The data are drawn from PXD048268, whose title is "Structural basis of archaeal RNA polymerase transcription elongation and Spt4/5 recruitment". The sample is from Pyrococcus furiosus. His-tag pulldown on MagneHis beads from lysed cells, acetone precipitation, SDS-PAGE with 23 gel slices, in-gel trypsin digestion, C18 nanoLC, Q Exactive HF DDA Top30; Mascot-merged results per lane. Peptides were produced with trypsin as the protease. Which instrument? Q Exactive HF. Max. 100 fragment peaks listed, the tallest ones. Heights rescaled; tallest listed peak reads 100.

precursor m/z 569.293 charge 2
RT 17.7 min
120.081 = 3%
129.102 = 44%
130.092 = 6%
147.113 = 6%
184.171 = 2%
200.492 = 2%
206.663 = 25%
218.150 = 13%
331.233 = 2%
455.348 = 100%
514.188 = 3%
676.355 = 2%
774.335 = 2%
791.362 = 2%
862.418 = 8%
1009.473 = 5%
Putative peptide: KFADDETIAK, probability 99%
Mods: none; Matched intensity: 36%; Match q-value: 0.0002; Protein match: Serine hydroxymethyltransferase (glyA, Q8U039); Protein's organism: Pyrococcus furiosus; Neutral mass: 1136.571 Da; Stretches of unproven order: A3-D4, D5-T7
Peak assignments: Imm-F 120.08; y1-H2O 129.10; y1 147.11; y2 218.15; y3 331.23; y6 676.36; y8 862.42; y9 1009.47